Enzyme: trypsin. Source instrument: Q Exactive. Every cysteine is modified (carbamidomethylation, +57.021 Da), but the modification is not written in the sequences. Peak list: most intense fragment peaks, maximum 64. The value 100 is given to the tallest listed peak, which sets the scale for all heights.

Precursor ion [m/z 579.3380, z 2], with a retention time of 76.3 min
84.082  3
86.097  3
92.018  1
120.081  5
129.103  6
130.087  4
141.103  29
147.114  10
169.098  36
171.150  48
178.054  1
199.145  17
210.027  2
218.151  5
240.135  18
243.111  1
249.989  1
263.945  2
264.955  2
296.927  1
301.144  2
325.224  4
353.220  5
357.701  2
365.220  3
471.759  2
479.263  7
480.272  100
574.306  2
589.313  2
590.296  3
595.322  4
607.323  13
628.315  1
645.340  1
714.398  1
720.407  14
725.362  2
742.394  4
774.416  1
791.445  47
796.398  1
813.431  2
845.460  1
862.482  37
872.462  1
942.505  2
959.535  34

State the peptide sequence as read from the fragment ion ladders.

For the precursor at m/z 579.3380 in charge state 2+, the neutral mass is 1156.661 Da.

The y series is read from the C-terminus and starts from water plus a proton (19.018):
y1 147.114: +128.096 = K
y2 218.151: +71.037 = A
y3 365.220: +147.069 = F
y4 479.263: +114.043 = N
y5 607.323: +128.060 = Q
y6 720.407: +113.084 = L/I
y7 791.445: +71.038 = A
y8 862.482: +71.037 = A
y9 959.535: +97.053 = P
Last y -> MH+ (whole peptide): 198.13 = possibly V + V

The steps fix [gap 198.13]PAALQNFAK, where a mass stands for residues that they leave open. Leu and Ile weigh the same, so both are written L.

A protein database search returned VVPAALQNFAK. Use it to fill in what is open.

198.13 Da is VV, whose residues add up to 198.137.
Peptide mass: 1156.660 Da (calculated).

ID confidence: firm, 99%
Marked peaks: 84.082 (imm(K-17)), 86.097 (imm(L/I)), 120.081 (imm(F)), 129.103 (y1-18), 130.087 (y1-17), 141.103 (PA-28 internal), 147.114 (y1), 169.098 (PA internal), 171.150 (a2), 199.145 (b2), 218.151 (y2), 240.135 (PAA internal), 243.111 (QN internal), 353.220 (PAAL internal), 365.220 (y3), 471.759 (y9-17(2+)), 479.263 (y4), 480.272 (y9(2+)), 590.296 (y5-17), 595.322 (PAALQN internal), 607.323 (y5), 720.407 (y6), 774.416 (y7-17), 791.445 (y7), 845.460 (y8-17), 862.482 (y8), 942.505 (y9-17), 959.535 (y9)